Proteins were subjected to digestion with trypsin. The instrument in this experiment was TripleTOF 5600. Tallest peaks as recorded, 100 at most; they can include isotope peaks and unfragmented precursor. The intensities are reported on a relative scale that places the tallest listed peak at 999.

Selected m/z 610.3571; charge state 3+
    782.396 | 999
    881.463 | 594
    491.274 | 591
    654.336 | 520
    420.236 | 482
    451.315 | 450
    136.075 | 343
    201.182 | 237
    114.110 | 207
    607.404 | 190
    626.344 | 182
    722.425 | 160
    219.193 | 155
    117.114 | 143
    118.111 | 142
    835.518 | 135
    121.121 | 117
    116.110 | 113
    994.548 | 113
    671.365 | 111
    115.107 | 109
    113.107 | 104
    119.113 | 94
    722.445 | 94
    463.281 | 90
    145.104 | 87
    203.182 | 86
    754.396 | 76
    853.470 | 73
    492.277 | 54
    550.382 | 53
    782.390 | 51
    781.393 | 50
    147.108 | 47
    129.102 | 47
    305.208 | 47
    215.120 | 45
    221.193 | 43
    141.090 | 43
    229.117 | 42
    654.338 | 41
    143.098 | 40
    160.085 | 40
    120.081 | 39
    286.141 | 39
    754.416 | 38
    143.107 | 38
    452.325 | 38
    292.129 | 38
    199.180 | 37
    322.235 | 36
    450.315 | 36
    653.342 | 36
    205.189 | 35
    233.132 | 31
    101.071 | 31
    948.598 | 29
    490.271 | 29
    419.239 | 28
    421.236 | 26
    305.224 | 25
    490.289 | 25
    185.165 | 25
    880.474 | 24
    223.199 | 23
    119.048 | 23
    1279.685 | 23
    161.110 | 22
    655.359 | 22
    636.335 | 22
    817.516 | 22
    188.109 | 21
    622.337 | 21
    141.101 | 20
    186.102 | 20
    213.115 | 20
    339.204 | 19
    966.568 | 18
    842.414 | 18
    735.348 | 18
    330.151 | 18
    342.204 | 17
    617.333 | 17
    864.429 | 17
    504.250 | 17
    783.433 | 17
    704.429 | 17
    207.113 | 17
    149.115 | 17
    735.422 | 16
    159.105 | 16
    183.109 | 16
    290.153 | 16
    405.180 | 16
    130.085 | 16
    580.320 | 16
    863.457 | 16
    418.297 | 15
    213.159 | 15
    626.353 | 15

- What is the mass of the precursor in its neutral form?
  1828.049 Da, which is the difference m/z − 1.00728 multiplied by 3.

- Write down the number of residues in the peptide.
  Residue count: 11.

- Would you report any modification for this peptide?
  Yes, the peptide has an iTRAQ 8-plex tag on the N-terminus and an iTRAQ 8-plex tag on K11.

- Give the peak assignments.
  451.315 y1 +K(+304.21), 550.382 y2 +V, 607.404 y3 +G, 722.425 y4 +D, 835.518 y5 +L, 948.598 y6 +I, 420.236 b1 +(+304.21)-D, 491.274 b2 +A, 654.338 b3 +Y, 782.396 b4 +Q, 881.463 b5 +V, 994.548 b6 +I, 1279.685 b9 +LDG, 704.429 y4-H2O, 817.516 y5-H2O, 636.335 b3-H2O, 863.457 b5-H2O, 864.429 b5-NH3, 463.281 a2, 626.344 a3, 754.396 a4, 853.470 a5, 185.165 internal VI-CO, 213.159 internal VI, 229.117 internal LD, 286.141 internal LDG, 292.129 internal YQ, 101.071 Imm-Q, 136.075 Imm-Y, 113.107 tag reporter, 114.110 tag reporter, 115.107 tag reporter, 116.110 tag reporter, 117.114 tag reporter, 118.111 tag reporter, 119.113 tag reporter, 121.121 tag reporter, 421.236 b1 iso1, 492.277 b2 iso1

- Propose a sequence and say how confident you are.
  (+304.21)-DAYQVILDGVK(+304.21)
P(correct): 0.99
Other contenders: nothing close

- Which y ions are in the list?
  y1, y2, y3, y4, y5 and y6.

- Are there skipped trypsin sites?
  The peptide contains none.